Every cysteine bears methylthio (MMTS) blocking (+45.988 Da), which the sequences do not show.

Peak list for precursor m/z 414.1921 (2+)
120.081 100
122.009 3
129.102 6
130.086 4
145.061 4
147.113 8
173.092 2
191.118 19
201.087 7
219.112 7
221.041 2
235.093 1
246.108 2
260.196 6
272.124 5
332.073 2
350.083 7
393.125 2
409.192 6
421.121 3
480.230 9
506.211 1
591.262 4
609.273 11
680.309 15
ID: FAEACLK
How sure: almost certain
PTMs: only the fixed ones
Molecular formula: C36H58N8O10S2
Intensity explained: 94%
Backbone bonds with an ion: 6 of 6
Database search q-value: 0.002
Order taken from the database: none
Identified fragments: {"F immonium": 120.08, "y1-H2O": 129.10, "y1-NH3": 130.09, "y1": 147.11, "AE-CO internal": 173.09, "a2": 191.12, "AE internal": 201.09, "b2": 219.11, "AC internal": 221.04, "y2": 260.20, "AEA internal": 272.12, "EAC-H2O internal": 332.07, "EAC internal": 350.08, "y3": 409.19, "AEAC internal": 421.12, "y4": 480.23, "y5-H2O": 591.26, "y5": 609.27, "y6": 680.31}

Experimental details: This one is from Marchantia polymorpha. Enzyme: trypsin. Recorded with HCD fragmentation (instrument: Orbitrap Exploris 480).